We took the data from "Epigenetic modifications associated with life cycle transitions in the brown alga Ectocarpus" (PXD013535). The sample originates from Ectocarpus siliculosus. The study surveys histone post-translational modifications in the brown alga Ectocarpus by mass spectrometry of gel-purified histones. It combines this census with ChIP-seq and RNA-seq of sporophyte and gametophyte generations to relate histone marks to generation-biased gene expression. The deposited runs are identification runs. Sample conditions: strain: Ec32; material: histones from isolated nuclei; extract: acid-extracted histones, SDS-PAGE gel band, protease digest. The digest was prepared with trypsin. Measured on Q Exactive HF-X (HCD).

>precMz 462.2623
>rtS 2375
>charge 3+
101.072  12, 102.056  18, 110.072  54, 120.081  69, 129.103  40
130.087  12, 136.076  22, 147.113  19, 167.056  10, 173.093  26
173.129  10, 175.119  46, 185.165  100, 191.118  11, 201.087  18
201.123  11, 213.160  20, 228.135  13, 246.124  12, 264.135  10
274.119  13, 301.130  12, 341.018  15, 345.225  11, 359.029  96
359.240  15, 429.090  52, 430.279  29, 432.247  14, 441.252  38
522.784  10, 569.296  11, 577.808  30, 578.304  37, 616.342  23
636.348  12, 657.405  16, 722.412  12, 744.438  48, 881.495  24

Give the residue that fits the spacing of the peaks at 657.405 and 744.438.
The interval measures 87.033 and matches serine (S), residue mass 87.032.

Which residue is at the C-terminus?
Arginine [R].

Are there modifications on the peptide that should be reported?
No.

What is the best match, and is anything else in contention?
* LVQYHSNIAAIR, probability 99%

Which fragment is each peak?
101.072 is Imm-Q; 110.072 is Imm-H; 136.076 is Imm-Y; 175.119 is y1; 185.165 is a2; 213.160 is b2; 228.135 is internal VQ; 301.130 is internal YH; 359.240 is y3; 430.279 is y4; 432.247 is y8-18^2; 441.252 is y8^2; 522.784 is y9^2; 577.808 is y10-18^2; 578.304 is y10-17^2; 636.348 is y11^2; 657.405 is y6; 744.438 is y7; 881.495 is y8

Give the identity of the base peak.
For m/z 185.165, the assignment is a2: the first 2 residues (LV), charge 1+, minus CO.